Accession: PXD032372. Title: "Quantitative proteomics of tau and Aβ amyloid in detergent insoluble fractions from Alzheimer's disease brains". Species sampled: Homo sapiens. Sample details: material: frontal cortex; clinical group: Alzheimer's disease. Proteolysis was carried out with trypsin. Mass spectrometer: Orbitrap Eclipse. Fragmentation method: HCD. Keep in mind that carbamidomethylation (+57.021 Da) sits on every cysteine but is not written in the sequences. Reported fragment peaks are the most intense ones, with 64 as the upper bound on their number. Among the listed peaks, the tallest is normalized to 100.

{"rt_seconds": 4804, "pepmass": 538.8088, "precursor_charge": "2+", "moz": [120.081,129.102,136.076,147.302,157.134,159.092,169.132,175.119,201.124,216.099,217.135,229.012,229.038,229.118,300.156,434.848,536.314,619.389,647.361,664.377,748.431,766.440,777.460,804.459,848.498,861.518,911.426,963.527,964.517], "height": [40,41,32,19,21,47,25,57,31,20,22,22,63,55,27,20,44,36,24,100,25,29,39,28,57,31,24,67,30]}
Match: LDALQTFIR - 0.99
Formula: C49H81N13O14; Bond coverage: 6 of 8; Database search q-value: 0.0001; From protein: Calcium-dependent secretion activator 1 (CADPS, Q9ULU8); Protein's organism: Homo sapiens
Fragment ions:
175.119 y1
536.314 y4
664.377 y5
777.460 y6
848.498 y7
963.527 y8
229.118 b2
300.156 b3
201.124 a2
120.081 imm(F)